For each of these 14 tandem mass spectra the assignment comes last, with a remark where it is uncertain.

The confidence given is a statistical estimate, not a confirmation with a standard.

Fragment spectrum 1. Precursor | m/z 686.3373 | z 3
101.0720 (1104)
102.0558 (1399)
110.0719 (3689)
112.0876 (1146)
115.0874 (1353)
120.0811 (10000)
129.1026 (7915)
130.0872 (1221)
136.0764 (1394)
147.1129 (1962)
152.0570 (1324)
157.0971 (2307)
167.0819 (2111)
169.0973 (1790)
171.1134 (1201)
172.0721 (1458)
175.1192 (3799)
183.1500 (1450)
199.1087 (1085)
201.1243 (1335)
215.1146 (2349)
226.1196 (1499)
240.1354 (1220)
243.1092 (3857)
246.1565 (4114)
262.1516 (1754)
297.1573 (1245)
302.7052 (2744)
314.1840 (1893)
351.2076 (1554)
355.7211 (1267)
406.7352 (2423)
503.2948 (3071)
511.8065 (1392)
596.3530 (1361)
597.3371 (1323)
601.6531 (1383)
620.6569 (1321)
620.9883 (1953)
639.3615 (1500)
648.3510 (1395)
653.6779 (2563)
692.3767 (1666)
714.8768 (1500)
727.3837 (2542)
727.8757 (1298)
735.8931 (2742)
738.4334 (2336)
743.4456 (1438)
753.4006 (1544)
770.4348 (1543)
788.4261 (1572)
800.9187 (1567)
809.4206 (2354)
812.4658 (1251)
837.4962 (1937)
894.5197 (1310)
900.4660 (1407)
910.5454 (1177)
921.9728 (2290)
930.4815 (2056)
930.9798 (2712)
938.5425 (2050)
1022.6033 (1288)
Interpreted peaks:
102.0558,imm(E)
112.0876,imm(R-NH3)
120.0811,imm(F)
129.1026,a2+
157.0971,b2+
172.0721,int(GGG)
175.1192,y1+
243.1092,int(GGGA)
246.1565,y2+
351.2076,y6++
653.6779,prec-H3PO4+++
692.3767,y13-H3PO4++
735.8931,y14-H3PO4++
770.4348,y7-H3PO4+
809.4206,y15-H3PO4++
900.4660,b11-H2O+
930.4815,y19-H3PO4++
930.9798,y19-H3PO4++ M+1
Peptide matches: {"VGGGAFSATGLRDS(+79.97)LRGEAR": "about even", "VGGGAFSAT(+79.97)GLRDSLRGEAR": "less likely", "VGGGAFS(+79.97)ATGLRDSLRGEAR": "less likely"}
Observed mass: 2055.990 Da

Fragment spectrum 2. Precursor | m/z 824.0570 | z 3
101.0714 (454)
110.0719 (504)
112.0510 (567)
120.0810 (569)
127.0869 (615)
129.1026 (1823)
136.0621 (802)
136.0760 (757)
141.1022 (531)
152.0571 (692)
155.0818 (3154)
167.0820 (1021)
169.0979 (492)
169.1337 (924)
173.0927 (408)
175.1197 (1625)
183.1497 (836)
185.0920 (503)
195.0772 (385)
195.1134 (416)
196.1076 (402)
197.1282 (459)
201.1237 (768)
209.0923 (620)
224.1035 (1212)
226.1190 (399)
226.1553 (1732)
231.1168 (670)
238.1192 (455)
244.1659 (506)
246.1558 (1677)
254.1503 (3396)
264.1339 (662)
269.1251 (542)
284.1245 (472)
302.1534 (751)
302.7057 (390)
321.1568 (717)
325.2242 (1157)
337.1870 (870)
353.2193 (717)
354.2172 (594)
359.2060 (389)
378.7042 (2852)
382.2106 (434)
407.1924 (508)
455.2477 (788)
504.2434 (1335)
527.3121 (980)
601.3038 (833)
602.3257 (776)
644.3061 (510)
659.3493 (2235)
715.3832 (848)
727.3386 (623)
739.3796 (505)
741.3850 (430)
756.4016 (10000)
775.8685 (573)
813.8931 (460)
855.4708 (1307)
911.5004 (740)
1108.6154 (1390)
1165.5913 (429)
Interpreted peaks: nothing assigned
Peptide matches: not identified
Observed mass: 2469.149 Da

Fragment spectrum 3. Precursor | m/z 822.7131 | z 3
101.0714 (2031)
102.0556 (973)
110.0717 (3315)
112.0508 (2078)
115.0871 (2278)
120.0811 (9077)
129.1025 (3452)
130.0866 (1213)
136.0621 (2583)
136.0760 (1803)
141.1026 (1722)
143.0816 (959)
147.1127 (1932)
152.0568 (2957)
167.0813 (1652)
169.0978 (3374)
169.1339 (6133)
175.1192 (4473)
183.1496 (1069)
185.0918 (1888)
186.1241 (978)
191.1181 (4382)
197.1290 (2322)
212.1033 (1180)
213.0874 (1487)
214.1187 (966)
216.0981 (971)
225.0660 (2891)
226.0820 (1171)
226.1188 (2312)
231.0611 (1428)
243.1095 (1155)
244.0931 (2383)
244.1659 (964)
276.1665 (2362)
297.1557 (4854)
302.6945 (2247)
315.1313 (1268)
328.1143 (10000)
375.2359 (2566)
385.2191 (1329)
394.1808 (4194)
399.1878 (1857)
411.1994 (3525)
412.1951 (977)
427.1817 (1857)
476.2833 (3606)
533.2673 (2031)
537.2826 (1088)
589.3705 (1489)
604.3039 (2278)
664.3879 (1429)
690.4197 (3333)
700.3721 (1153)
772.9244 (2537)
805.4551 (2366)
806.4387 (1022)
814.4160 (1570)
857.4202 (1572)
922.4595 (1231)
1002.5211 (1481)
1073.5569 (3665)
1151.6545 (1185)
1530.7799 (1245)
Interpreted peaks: nothing assigned
Peptide matches: no reliable match
Observed mass: 2465.117 Da

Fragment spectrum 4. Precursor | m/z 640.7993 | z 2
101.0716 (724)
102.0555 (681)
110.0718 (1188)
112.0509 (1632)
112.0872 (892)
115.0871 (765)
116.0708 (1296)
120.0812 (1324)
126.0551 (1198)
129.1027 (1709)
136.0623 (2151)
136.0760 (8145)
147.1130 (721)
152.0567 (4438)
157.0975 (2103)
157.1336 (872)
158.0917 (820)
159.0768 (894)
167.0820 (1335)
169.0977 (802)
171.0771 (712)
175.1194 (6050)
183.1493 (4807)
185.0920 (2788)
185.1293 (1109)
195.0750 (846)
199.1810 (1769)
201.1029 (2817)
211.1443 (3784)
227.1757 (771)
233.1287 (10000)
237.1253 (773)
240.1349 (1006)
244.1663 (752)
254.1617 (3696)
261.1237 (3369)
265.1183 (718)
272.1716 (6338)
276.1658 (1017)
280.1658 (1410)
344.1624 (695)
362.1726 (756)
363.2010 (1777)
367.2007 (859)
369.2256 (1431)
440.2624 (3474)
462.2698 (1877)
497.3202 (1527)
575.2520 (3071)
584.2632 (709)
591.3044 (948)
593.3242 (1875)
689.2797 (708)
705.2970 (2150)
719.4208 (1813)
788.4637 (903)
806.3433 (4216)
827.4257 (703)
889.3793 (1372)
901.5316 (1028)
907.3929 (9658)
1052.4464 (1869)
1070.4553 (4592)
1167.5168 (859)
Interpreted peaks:
112.0872,imm(R-NH3)
136.0760,imm(Y)
158.0917,y1-NH3+
175.1194,y1+
183.1493,a2+
211.1443,b2+
233.1287,int(PY-CO)
237.1253,int(YT-CO)
261.1237,int(PY)
265.1183,int(YT)
276.1658,y2+
344.1624,int(PYT-H2O)
362.1726,int(PYT)
363.2010,y3+
462.2698,y4+
575.2520,y9-H2O++
584.2632,y9++
705.2970,y5+
806.3433,y6+
889.3793,y7-H2O+
907.3929,y7+
1052.4464,y8-H2O+
1070.4553,y8+
1167.5168,y9+
Peptide matches: {"LPYTTY(+79.97)VSTR": "almost certain"}
Modified residues: phosphorylation on Y6; Calculated mass: 1279.5850 Da; Matched intensity: 54%; Observed mass: 1279.584 Da; Residues the ladder does not order: none

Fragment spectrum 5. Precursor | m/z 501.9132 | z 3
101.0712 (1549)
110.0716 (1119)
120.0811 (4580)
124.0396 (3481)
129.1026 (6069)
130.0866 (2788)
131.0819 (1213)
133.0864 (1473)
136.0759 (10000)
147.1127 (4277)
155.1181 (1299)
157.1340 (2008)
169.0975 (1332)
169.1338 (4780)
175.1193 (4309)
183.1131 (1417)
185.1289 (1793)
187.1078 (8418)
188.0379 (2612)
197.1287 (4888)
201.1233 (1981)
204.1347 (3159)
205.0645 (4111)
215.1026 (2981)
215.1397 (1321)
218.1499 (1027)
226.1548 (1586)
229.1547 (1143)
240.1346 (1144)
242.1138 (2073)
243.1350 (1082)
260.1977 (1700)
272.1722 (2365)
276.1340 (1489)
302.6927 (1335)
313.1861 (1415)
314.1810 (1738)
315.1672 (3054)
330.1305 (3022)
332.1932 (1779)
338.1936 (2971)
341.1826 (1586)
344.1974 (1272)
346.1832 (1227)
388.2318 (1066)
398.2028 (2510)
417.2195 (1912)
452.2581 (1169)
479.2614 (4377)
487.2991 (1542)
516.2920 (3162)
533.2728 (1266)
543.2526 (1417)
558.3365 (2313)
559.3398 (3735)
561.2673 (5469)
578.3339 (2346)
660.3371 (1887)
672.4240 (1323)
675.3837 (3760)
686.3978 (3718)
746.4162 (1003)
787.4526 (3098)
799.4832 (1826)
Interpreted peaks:
101.0712,imm(Q)
120.0811,imm(F)
129.1026,y1-H2O+
130.0866,y1-NH3+
136.0759,imm(Y)
147.1127,y1+
169.0975,int(AP)
169.1338,int(PV-CO)
183.1131,int(TV-H2O)
187.1078,y2-NH3+
197.1287,int(PV)
201.1233,int(TV)
204.1347,y2+
240.1346,y4++
242.1138,b3-H3PO4+
276.1340,int(FQ)
314.1810,y3-H2O+
315.1672,y3-NH3+
332.1932,y3+
338.1936,y6++
341.1826,b4-H3PO4+
344.1974,int(PVF)
398.2028,b5-H3PO4+
479.2614,y4+
561.2673,b6-H3PO4+
578.3339,y5+
660.3371,b7-H3PO4+
675.3837,y6+
746.4162,y7+
Peptide matches: {"S(+79.97)ATVGYVAPVFQGK": "more likely than not", "SAT(+79.97)VGYVAPVFQGK": "less likely"}
Observed mass: 1502.718 Da

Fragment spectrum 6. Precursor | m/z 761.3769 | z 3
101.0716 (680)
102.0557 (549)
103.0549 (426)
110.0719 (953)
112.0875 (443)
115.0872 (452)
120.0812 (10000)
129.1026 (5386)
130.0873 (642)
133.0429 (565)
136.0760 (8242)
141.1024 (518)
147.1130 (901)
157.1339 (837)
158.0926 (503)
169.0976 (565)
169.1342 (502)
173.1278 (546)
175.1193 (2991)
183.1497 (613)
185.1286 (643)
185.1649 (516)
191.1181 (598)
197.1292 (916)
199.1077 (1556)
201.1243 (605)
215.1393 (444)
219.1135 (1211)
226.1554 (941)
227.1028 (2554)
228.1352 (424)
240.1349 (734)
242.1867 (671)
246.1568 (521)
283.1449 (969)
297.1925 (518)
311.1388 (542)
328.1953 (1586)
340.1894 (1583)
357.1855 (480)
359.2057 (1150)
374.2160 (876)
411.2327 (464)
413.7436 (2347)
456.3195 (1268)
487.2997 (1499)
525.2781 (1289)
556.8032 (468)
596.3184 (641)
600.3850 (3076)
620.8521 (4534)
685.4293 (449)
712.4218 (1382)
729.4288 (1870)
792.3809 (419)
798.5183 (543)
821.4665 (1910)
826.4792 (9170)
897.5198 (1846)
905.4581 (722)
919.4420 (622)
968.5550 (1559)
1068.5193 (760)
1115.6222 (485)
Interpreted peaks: nothing assigned
Peptide matches: not identified
Observed mass: 2281.109 Da

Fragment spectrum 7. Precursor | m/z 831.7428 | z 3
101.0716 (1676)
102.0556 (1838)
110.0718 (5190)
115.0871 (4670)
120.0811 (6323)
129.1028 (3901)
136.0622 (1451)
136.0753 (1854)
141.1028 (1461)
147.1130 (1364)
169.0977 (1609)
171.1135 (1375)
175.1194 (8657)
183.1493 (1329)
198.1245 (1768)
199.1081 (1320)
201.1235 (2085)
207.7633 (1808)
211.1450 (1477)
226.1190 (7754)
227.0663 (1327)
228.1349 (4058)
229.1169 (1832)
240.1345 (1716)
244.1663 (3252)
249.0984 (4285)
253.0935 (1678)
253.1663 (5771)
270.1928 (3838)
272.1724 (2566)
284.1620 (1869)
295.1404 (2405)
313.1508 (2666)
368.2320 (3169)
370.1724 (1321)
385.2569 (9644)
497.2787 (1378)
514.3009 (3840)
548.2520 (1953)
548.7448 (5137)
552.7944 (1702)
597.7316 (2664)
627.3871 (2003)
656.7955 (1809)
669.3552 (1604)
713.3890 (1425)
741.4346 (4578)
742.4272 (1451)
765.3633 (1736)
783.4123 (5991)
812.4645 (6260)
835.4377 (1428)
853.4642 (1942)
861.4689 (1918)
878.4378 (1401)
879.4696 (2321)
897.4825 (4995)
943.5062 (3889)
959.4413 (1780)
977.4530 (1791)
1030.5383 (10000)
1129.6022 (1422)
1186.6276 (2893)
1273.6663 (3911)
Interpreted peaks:
101.0716,imm(Q)
102.0556,imm(E)
171.1135,int(PT-CO)
175.1194,y1+
183.1493,int(PL-CO)
198.1245,int(PQ-CO)
199.1081,int(PT)
211.1450,int(PL)
226.1190,int(PQ)
228.1349,int(NL)
253.1663,b2-NH3+
270.1928,b2+
295.1404,int(PQS-H2O)
313.1508,int(PQS)
368.2320,y3-NH3+
370.1724,int(PQSG)
385.2569,y3+
497.2787,y4-NH3+
514.3009,y4+
627.3871,y5+
713.3890,b7+
741.4346,y6+
742.4272,y6+ M+1
812.4645,y7+
897.4825,b9-H3PO4+
943.5062,y8+
977.4530,b9-H2O+
1030.5383,y9+
1129.6022,y10+
1186.6276,y11+
1273.6663,y12+
Peptide matches: {"LRPTSGTTT(+79.97)PQSGVSMANLEPLR": "about even", "LRPTSGTT(+79.97)TPQSGVSMANLEPLR": "less likely", "LRPTS(+79.97)GTTTPQSGVSMANLEPLR": "less likely", "LRPT(+79.97)SGTTTPQSGVSMANLEPLR": "less likely"}
Observed mass: 2492.207 Da

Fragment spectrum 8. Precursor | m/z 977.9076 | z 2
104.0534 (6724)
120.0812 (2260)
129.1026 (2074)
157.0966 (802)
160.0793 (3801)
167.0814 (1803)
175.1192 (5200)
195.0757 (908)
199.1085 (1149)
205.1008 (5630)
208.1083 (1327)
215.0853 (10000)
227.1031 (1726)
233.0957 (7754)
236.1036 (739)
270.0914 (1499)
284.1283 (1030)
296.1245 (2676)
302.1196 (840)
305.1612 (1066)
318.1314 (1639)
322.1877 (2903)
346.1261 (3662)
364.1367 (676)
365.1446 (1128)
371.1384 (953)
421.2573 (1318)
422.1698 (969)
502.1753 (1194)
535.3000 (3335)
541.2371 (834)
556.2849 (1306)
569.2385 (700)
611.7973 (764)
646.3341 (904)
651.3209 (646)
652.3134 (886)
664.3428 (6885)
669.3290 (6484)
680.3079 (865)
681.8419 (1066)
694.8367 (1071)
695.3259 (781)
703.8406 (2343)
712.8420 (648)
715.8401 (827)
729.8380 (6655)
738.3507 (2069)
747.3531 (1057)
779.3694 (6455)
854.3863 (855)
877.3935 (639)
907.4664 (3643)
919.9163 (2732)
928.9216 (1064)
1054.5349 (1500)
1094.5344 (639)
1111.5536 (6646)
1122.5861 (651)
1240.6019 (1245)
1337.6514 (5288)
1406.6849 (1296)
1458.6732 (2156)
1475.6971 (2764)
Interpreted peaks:
104.0534,imm(M)
120.0812,imm(F)
175.1192,y1+
199.1085,int(PE-CO)
205.1008,a2+
215.0853,b2-H2O+
227.1031,int(PE)
233.0957,b2+
284.1283,int(PEG)
305.1612,y2-NH3+
322.1877,y2+
346.1261,b3-H2O+
364.1367,b3+
421.2573,y3+
535.3000,y4+
556.2849,y9++
611.7973,y10-H2O++
646.3341,y5-H2O+
664.3428,y5+
669.3290,y11++
703.8406,y12-H3PO4++
747.3531,y13-H3PO4++
779.3694,y6+
907.4664,y7+
928.9216,prec-H3PO4++
1054.5349,y8+
1094.5344,y9-NH3+
1111.5536,y9+
1240.6019,y10+
1337.6514,y11+
1406.6849,y12-H3PO4+
Peptide matches: {"MTMSS(+79.97)PEGFKDENVFR": "highly likely"}
Modified residues: phosphorylation on S5; Calculated mass: 1953.8002 Da; Matched intensity: 67%; Observed mass: 1953.801 Da; Residues the ladder does not order: M1-T2, S4-S5

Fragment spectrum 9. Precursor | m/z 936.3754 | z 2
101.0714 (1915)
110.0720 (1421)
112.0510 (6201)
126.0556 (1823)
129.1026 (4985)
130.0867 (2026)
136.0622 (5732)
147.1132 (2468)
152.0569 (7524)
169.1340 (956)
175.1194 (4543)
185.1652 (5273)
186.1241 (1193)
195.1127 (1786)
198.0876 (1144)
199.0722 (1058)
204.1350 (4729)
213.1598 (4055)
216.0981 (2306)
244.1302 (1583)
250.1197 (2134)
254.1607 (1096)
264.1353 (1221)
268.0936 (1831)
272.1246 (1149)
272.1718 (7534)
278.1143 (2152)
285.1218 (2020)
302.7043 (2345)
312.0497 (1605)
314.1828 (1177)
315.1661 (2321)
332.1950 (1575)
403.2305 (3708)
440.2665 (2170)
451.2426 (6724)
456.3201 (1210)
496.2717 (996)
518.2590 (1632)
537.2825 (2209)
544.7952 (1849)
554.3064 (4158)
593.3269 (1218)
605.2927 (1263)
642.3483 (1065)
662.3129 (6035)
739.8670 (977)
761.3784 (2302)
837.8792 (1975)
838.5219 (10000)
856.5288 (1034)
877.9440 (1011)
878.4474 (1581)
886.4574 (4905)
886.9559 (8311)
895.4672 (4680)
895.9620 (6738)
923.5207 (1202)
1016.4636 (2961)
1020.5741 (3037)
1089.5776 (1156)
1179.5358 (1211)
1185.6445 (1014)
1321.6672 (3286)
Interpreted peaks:
101.0714,imm(Q)
129.1026,y1-H2O+
130.0867,y1-NH3+
147.1132,y1+
185.1652,a2+
186.1241,y2-H2O+
204.1350,y2+
213.1598,b2+
244.1302,int(VGS)
314.1828,y3-H2O+
315.1661,y3-NH3+
332.1950,y3+
403.2305,y4+
518.2590,y5+
605.2927,y6+
662.3129,y7+
761.3784,y8+
1016.4636,y11-H3PO4+
1179.5358,y12-H3PO4+
Peptide matches: {"VLSQS(+79.97)YGS(+79.97)EVGSDAQGK": "more likely than not", "VLS(+79.97)QSYGS(+79.97)EVGSDAQGK": "less likely"}
Observed mass: 1870.736 Da

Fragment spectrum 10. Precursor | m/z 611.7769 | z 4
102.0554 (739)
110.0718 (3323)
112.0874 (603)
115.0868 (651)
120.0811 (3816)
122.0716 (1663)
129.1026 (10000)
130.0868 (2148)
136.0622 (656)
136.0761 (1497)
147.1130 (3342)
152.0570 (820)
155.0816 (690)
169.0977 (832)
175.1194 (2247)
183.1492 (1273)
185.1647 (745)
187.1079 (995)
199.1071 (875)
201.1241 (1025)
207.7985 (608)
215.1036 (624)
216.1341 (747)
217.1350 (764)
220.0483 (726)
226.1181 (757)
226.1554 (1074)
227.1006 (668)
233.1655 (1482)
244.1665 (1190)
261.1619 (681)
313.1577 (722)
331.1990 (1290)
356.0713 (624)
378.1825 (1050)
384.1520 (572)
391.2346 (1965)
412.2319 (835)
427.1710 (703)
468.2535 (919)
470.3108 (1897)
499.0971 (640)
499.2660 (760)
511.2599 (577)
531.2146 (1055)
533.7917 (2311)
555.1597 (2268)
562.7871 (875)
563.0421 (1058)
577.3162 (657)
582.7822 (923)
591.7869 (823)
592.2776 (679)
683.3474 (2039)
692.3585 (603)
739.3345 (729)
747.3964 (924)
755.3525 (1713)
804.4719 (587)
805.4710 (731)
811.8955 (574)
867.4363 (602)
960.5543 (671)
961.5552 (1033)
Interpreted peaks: nothing assigned
Peptide matches: unassigned
Observed mass: 2443.078 Da

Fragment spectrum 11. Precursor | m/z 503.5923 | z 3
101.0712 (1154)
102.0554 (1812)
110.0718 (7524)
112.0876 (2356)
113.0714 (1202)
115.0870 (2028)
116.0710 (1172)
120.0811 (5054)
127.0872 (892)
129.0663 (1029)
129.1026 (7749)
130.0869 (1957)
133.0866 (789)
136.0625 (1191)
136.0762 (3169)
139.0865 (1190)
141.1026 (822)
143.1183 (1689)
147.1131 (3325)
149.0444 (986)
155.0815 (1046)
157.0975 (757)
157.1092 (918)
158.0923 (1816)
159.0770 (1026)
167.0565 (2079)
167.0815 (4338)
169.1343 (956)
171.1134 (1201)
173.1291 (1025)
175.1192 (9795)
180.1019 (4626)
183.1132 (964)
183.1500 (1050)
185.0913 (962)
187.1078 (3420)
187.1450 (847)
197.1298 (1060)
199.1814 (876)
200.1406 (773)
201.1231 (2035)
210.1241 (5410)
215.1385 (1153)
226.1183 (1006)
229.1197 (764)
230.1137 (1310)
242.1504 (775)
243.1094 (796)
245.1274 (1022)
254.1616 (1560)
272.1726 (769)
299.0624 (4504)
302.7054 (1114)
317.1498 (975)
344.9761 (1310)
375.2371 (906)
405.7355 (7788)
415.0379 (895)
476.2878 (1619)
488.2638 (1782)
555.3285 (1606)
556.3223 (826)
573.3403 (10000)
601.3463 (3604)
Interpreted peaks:
112.0876,imm(R-NH3)
120.0811,imm(F)
157.1092,y1-H2O+
158.0923,y1-NH3+
175.1192,y1+
201.1231,b3++
245.1274,y2-NH3+
254.1616,b2+
375.2371,y3+
405.7355,y8-H3PO4++
476.2878,y4+
488.2638,b4+
555.3285,y5-H2O+
556.3223,y5-NH3+
573.3403,y5+
601.3463,b5+
Peptide matches: {"RPFSLAS(+79.97)PPTISR": "almost certain"}
Modified residues: phosphorylation on S7; Calculated mass: 1507.7548 Da; Matched intensity: 38%; Observed mass: 1507.755 Da; Residues the ladder does not order: R1-P2, A6-P8, I11-S12

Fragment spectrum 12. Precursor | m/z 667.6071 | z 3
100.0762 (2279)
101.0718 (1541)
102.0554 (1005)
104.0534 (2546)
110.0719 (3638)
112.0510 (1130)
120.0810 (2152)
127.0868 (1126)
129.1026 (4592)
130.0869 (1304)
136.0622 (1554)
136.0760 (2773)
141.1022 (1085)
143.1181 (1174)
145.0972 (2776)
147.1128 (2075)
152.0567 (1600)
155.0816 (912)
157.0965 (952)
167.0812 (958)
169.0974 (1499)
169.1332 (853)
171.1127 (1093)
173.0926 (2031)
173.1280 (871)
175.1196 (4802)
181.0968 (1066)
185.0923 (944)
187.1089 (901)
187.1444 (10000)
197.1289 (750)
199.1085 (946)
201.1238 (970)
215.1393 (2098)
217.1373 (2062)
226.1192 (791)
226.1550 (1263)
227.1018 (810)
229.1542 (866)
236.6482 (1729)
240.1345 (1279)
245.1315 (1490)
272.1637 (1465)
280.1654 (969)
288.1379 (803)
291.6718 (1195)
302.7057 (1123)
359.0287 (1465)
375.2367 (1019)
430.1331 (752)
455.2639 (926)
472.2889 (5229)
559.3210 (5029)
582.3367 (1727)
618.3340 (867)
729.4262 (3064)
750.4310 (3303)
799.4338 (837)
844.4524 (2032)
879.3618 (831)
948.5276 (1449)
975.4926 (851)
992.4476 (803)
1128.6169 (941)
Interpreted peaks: nothing assigned
Peptide matches: not identified
Observed mass: 1999.799 Da

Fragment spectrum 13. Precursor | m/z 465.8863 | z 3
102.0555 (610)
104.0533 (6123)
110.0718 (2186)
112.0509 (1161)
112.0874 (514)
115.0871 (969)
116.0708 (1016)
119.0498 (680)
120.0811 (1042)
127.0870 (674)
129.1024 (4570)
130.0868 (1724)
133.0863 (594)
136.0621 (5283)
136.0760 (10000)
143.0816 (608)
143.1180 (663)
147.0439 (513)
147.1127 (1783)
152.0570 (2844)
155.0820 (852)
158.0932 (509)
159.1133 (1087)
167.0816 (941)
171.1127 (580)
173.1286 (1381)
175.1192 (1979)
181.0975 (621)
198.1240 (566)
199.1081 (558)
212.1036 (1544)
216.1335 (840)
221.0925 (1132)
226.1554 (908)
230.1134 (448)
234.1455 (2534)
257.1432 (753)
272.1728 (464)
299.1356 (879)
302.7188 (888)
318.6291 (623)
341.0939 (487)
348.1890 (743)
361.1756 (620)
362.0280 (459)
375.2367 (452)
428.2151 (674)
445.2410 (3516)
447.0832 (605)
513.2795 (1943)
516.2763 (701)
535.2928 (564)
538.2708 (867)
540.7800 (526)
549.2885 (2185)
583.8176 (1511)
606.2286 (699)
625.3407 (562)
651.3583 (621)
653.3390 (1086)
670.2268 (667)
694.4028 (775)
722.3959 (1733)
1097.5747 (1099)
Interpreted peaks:
104.0533,imm(M)
112.0874,imm(R-NH3)
129.1024,y1-H2O+
130.0868,y1-NH3+
147.1127,y1+
216.1335,y2-H2O+
234.1455,y2+
299.1356,int(PNS)
348.1890,y3+
428.2151,y4-NH3+
445.2410,y4+
516.2763,y5+
535.2928,y10-H3PO4++
583.8176,y11-H3PO4++
Peptide matches: {"MPS(+79.97)RTNLAPNSK": "about even", "MPSRT(+79.97)NLAPNSK": "about even"}
Observed mass: 1394.637 Da

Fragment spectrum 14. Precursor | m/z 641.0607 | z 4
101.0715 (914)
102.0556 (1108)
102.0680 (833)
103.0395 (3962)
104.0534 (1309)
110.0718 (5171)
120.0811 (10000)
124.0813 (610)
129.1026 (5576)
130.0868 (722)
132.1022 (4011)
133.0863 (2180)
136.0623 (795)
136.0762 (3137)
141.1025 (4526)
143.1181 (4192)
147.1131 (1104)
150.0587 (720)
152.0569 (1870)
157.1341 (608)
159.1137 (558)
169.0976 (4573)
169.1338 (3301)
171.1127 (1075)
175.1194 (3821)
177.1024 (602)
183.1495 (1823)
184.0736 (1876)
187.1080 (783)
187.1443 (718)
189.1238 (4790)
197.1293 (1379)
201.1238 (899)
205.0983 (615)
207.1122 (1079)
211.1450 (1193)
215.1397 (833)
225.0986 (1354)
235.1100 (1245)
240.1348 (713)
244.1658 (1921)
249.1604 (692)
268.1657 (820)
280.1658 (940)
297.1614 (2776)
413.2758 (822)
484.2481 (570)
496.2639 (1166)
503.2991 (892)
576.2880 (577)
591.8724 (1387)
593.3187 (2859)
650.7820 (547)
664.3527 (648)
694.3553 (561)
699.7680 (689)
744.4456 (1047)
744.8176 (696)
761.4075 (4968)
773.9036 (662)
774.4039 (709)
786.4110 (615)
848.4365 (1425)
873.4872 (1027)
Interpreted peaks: nothing assigned
Peptide matches: none found
Observed mass: 2560.214 Da

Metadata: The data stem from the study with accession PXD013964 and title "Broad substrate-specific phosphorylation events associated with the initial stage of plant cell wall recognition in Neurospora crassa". The sample was prepared from Neurospora crassa. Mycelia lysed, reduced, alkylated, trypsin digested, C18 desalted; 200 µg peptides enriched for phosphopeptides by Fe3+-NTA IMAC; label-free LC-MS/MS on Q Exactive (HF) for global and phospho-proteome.